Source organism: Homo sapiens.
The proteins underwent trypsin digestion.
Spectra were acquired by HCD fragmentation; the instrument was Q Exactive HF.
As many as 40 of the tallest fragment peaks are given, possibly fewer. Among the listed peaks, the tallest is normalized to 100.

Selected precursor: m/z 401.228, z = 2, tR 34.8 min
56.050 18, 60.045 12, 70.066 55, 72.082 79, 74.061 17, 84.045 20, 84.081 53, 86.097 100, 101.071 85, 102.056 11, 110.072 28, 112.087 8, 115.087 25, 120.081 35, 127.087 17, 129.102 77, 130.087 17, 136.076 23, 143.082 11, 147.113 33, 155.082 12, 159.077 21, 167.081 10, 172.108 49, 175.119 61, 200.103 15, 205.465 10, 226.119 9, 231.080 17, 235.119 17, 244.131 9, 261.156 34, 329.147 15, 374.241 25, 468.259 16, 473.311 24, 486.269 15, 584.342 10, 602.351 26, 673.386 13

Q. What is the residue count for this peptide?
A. A total of 7 residues.

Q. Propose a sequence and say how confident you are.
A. [Carbamidomethyl]-AAEVLNK, 0.85; else something else, 0.15

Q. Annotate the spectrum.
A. {"immonium L/I": 86.10, "a1+": 101.07, "immonium V": 72.08, "y1-H2O+": 129.10, "immonium K-NH3": 84.08, "a2+": 172.11, "y2+": 261.16, "y1+": 147.11, "y5+": 602.35, "y3+": 374.24, "y4+": 473.31, "immonium E-H2O": 84.05, "y1-NH3+": 130.09, "b3+": 329.15, "b2+": 200.10, "y6+": 673.39, "immonium E": 102.06, "y5-H2O+": 584.34, "y2-NH3+": 244.13}

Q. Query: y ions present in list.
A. y1, y2, y3, y4, y5 and y6.

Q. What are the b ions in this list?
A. b2 and b3.

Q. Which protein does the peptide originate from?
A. Heterogeneous nuclear ribonucleoprotein M (HNRNPM, P52272), residues 128 to 134.